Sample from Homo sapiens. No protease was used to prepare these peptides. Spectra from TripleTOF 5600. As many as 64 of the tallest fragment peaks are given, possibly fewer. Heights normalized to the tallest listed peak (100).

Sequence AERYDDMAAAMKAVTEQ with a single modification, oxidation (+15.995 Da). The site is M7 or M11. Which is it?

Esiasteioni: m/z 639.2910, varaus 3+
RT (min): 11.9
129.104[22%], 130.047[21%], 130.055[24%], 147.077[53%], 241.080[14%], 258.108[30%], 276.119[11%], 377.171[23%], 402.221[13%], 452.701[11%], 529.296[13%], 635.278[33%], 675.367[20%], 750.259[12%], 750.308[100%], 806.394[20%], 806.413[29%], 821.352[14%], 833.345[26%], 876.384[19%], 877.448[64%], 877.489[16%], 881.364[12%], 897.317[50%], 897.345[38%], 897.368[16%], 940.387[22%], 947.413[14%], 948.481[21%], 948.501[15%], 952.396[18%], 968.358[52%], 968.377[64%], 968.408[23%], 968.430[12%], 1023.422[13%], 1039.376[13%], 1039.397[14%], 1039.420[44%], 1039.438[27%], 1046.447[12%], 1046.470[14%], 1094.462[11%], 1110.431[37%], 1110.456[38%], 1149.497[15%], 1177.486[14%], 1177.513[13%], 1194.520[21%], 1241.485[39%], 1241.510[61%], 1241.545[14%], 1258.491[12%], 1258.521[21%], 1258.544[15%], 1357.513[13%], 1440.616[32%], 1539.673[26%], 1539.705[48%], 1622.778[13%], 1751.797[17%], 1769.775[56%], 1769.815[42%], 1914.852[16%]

y8 at 877.448, b8 at 968.377 and b9 at 1039.420 will fit M7 but will not fit M11. The peptide is AERYDDM[Oxidation]AAAMKAVTEQ, with the modification on M7.

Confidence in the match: 0.99
Fragment matches:
147.077	y1
258.108	y2-H2O
276.119	y2
377.171	y3
402.221	AAMK internal
635.278	b5
675.367	y6
750.308	b6
806.413	y7
833.345	b7-CH4SO
876.384	b16-H2O++
877.448	y8
897.345	b7
940.387	a8
948.481	y9
968.377	b8
1039.420	b9
1110.456	b10
1241.485	b11
1440.616	b13
1539.705	b14
1751.797	b16-H2O
1769.775	b16